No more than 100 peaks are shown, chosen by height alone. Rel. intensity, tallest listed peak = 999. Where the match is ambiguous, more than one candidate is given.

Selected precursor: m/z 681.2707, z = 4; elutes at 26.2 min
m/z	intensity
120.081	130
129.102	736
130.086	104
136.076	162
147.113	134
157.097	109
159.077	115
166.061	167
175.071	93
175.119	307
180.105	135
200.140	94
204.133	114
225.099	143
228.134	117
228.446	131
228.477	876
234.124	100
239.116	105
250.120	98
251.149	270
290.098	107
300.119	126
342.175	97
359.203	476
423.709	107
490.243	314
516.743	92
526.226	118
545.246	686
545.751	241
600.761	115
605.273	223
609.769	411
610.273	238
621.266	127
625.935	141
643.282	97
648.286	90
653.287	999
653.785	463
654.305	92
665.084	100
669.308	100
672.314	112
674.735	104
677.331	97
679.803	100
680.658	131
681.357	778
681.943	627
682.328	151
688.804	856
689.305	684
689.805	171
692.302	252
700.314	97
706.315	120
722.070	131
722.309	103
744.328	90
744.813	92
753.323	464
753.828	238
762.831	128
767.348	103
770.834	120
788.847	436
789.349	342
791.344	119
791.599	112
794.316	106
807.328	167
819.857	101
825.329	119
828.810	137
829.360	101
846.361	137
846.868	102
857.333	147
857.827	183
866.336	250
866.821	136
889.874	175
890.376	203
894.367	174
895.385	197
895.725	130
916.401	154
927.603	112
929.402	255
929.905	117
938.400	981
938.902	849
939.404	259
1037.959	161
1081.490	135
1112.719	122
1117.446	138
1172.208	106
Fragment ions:
y1 175.119
y3 359.203
y3++ 180.105
y4 490.243
y5 605.273
y6 692.302
y7 807.328
y8 894.367
b2 175.071
b3 290.098
b5 526.226
b12 1117.446
b18++ 866.336
y3-NH3 342.175
b17-H2O++ 828.810
b18-H2O++ 857.333
b18-H2O++ isotope 857.827
Assignment: SSDVHSSGSSDAHM[+15.9949]DASGPSDSDMPSR (0.99)
Modifications: oxidation on M14
Elemental formula: C103H160N34O49S2
Precursor mass error: +0.8 ppm
Intensity explained: 15%
Protein match: U2 snRNP-associated SURP motif-containing protein (U2SURP, O15042)
Location: 18-44
Observed mass: 2721.054 Da
Residues the ladder does not order: V4-H5, S6-A12, H13-G18, P25-S26

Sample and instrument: Organism(s): Homo sapiens. The sample: strain: HEK-293T; material: nuclear extract; extract: mNeonGreen-Trap immunoprecipitation. The peptides result from digestion with trypsin. Spectra were recorded on Orbitrap Exploris 480 using HCD fragmentation.